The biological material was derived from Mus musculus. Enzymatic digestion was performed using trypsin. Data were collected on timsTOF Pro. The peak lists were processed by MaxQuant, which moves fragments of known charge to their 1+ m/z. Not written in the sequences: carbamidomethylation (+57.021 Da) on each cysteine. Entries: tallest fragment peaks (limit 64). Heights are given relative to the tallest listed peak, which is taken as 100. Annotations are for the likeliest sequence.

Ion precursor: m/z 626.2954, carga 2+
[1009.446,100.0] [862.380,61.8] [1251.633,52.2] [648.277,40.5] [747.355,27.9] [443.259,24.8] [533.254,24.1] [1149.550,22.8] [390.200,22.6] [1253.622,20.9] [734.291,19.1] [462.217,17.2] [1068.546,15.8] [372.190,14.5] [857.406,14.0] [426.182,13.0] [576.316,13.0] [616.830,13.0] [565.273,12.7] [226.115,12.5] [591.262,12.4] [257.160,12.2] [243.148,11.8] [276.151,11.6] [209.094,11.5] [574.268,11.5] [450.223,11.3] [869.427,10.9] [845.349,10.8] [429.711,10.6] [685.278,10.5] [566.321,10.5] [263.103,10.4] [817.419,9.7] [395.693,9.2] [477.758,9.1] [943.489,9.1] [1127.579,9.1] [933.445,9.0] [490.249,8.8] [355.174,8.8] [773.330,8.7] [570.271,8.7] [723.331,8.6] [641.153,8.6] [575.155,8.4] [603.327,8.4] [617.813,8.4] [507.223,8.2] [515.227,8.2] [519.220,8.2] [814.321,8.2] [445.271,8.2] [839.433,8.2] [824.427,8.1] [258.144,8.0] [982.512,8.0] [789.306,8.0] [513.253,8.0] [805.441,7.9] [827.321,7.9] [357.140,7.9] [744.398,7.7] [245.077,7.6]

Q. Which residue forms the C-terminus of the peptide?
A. K, that is, lysine.

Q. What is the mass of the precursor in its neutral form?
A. Evaluating 2 × (m/z − 1.00728) gives 1250.576 Da.

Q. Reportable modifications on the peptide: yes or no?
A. None.

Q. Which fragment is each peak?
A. 276.151 y2; 462.217 y4; 533.254 y5; 648.277 y6; 747.355 y7; 862.380 y8; 1009.446 y9; 243.148 b2; 395.693 b7 2+; 258.144 y2-H2O; 845.349 y8-NH3; 226.115 b2-NH3

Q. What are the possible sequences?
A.
  NKFDVDAADEK	0.99

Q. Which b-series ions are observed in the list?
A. b2 and b7.

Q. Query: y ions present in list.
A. y2, y4, y5, y6, y7, y8 and y9.

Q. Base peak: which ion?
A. The signal at m/z 1009.446 corresponds to y9, namely the last 9 residues (FDVDAADEK), charge 1+.